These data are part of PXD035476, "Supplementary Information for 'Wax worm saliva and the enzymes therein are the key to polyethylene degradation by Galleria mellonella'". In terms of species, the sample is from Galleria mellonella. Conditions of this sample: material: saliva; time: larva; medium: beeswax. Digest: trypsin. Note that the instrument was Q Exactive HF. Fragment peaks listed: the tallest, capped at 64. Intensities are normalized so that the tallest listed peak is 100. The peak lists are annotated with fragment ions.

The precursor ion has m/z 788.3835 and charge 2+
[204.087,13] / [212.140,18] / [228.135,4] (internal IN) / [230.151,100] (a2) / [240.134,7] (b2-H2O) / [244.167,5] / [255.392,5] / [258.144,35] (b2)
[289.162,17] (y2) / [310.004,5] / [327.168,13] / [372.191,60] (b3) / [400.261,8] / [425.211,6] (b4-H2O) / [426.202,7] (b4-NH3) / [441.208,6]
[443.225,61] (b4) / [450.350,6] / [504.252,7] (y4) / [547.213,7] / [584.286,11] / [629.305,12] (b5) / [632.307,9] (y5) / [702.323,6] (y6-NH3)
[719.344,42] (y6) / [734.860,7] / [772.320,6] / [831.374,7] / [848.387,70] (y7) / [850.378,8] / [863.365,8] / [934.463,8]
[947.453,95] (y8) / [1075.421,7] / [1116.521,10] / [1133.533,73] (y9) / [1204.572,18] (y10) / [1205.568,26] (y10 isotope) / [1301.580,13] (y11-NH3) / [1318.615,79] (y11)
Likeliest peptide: [Carbamidomethyl]-SINAWVESQTNNR (70%)